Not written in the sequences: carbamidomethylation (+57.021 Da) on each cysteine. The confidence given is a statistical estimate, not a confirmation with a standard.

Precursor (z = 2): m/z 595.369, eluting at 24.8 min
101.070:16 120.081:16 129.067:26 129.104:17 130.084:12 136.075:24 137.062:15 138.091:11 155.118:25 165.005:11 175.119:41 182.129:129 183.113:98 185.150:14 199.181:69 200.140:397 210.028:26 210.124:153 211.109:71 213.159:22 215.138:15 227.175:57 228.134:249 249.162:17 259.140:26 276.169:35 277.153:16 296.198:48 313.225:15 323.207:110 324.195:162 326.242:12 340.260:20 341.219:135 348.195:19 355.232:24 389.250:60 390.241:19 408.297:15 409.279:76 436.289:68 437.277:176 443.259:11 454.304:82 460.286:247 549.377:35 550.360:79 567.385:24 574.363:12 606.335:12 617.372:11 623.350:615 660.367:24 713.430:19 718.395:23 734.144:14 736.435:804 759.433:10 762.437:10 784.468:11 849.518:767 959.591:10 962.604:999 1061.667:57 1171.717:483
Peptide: QVIILYALTR
Probability: 99%
Formula: C56H96N14O14 | Calculated mass: 1188.7230 Da | Cleavages seen: 9 of 9 | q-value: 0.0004 | From protein: ATP synthase subunit alpha (atpA, Q6HAX7) | Organism: Bacillus thuringiensis | Precursor neutral mass: 1188.723 Da
Fragment matches: a_1 at 101.070 | imm(Y) at 136.075 | y_1 at 175.119 | int(II-CO) at 199.181 | a_2 at 200.140 | b_2-H2O at 210.124 | b_2-NH3 at 211.109 | int(VI) at 213.159 | int(LT) at 215.138 | int(II) at 227.175 | b_2 at 228.134 | y_2-NH3 at 259.140 | y_2 at 276.169 | int(LY) at 277.153 | a_3 at 313.225 | b_3-H2O at 323.207 | b_3-NH3 at 324.195 | int(VII) at 326.242 | int(IIL) at 340.260 | b_3 at 341.219 | y_3 at 389.250 | int(ILY) at 390.241 | b_4-H2O at 436.289 | b_4-NH3 at 437.277 | y_4-NH3 at 443.259 | b_4 at 454.304 | y_4 at 460.286 | b_5-H2O at 549.377 | b_5-NH3 at 550.360 | b_5 at 567.385 | y_5 at 623.350 | b_6-NH3 at 713.430 | y_6 at 736.435 | b_7-NH3 at 784.468 | y_7 at 849.518 | y_8 at 962.604 | y_9 at 1061.667

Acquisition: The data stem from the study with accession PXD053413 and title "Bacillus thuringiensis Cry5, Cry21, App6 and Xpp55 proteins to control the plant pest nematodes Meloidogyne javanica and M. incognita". Origin (species): Bacillus thuringiensis. Proteolysis was carried out with trypsin. Acquisition was done on TripleTOF 6600.